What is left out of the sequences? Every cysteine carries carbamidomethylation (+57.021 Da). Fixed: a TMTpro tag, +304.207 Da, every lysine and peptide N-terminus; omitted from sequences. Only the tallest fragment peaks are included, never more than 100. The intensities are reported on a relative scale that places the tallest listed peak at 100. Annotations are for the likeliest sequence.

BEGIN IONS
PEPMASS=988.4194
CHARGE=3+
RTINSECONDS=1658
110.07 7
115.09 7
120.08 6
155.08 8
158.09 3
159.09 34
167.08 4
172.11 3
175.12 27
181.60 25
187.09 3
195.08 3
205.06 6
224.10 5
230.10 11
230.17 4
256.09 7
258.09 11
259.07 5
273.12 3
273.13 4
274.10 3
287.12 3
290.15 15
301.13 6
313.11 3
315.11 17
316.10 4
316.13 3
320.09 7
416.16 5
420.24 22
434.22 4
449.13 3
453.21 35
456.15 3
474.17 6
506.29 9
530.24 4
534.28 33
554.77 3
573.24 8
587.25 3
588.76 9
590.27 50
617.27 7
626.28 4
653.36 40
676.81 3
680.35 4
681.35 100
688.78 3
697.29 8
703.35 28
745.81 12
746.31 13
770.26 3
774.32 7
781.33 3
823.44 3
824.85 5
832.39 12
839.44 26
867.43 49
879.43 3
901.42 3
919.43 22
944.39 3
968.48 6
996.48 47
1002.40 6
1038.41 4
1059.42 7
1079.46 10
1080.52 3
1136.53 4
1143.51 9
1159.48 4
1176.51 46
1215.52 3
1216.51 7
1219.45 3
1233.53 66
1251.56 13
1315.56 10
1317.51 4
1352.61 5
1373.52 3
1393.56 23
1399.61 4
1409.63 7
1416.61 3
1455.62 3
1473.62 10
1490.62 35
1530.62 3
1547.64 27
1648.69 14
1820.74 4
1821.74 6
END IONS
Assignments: y1+ +R (175.12), y2+ +D (290.15), y3+ +Y (453.21), y4+ +H (590.27), y5+ +I (703.35), y6+ +E (832.39), y7+ +S (919.43), y8+ +C (1079.46), y9+ +P (1176.51), y9++ (588.76), y10+ +G (1233.53), y10++ (617.27), y11+ +C (1393.56), y11++ (697.29), y12+ +P (1490.62), y12++ (745.81), y13+ +G (1547.64), y13++ (774.32), y14+ +T (1648.69), y14++ (824.85), y16+ +GD (1820.74), b1+ +D (420.24), b2+ +N (534.28), b3+ +F (681.35), b4+ +W (867.43), b5+ +E (996.48), b6+ +M[+15.9949] (1143.51), b8+ +GD (1315.56), b9+ +T (1416.61), b10+ +G (1473.62), y1-NH3+ (158.09), y2-NH3+ (273.12), y4-NH3+ (573.24), y7-H2O+ (901.42), y9-NH3+ (1159.48), y10-H2O+ (1215.52), y10-NH3+ (1216.51), y11-NH3++ (688.78), y13-NH3+ (1530.62), b7-CH4SO+ (1136.53), b8-CH4SO+ (1251.56), b9-CH4SO+ (1352.61), b10-CH4SO+ (1409.63), b10-H2O+ (1455.62), a2+ (506.29), a3+ (653.36), a4+ (839.44), a5+ (968.48), int. GP (155.08), int. M[+15.9949]G (205.06), int. PC-CO (230.10), int. GDT-H2O (256.09), int. PC (258.09), int. HY-CO (273.13), int. GDT (274.10), int. HY (301.13), int. GPC (315.11), int. WE (316.13), int. M[+15.9949]GD (320.09), int. HYD (416.16), int. EM[+15.9949]GD (449.13), int. PCSE (474.17), int. PCSEI (587.25), imm(H) (110.07), imm(F) (120.08), imm(W) (159.09), y12++ isotope (746.31), y16+ isotope (1821.74)
Rank 1: DNFWEM[+15.9949]GDTGPCGPCSEIHYDR
Match probability: 0.99
Precursor mass error: +2.8 ppm | Cleavages seen: 20 of 21 | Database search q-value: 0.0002 | Protein match: Alanine--tRNA ligase, cytoplasmic (Aars1, Q8BGQ7) | Species: Mus musculus | Residues whose order the peaks leave open: G7-D8

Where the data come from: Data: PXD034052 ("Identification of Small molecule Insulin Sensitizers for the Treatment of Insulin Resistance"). Sample: Mus musculus. Recorded for this sample: multiplex: pooled TMTpro-16plex channels of mixed experimental conditions. The protease here was trypsin. Instrument: Orbitrap Eclipse (fragmentation by HCD).